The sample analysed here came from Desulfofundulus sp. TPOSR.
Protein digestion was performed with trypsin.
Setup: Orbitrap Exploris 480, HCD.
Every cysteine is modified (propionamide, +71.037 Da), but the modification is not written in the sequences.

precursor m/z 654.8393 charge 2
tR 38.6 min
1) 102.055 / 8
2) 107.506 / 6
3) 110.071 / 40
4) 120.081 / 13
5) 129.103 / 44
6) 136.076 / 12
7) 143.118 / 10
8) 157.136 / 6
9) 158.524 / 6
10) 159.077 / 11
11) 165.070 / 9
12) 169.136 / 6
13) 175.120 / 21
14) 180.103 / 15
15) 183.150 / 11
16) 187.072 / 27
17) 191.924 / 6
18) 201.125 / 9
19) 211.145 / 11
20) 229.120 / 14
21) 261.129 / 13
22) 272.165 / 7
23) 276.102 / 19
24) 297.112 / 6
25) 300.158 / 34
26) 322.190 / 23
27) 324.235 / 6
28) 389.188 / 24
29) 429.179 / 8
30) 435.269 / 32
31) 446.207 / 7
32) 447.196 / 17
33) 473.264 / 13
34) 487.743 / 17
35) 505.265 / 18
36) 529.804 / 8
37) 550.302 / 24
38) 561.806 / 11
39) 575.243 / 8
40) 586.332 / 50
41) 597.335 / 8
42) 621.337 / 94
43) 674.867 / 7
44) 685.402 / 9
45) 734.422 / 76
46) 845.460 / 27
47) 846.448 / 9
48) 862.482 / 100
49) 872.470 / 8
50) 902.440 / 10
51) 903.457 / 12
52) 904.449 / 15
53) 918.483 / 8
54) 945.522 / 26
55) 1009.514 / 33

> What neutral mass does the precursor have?
1307.664 Da, calculated as (m/z − 1.00728) × 2.

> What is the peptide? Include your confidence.
GEIM(ox)QIADIFR
P(correct): 99%
Could also be: none

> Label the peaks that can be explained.
102.055 [immonium E]; 120.081 [immonium F]; 159.077 [a2]; 175.120 [y1]; 187.072 [b2]; 201.125 [internal-DI-CO]; 229.120 [internal-DI]; 261.129 [internal-IM(ox)]; 272.165 [a3]; 276.102 [internal-M(ox)Q]; 300.158 [b3]; 322.190 [y2]; 389.188 [internal-IM(ox)Q]; 429.179 [b4-H2O]; 435.269 [y3]; 447.196 [b4]; 473.264 [y8-CH4SO++]; 505.265 [y8++]; 529.804 [y9-CH4SO++]; 550.302 [y4]; 561.806 [y9++]; 621.337 [y5]; 734.422 [y6]; 845.460 [y7-NH3]; 862.482 [y7]; 945.522 [y8-CH4SO]; 1009.514 [y8]

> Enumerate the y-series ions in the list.
y1, y2, y3, y4, y5, y6, y7, y8 and y9.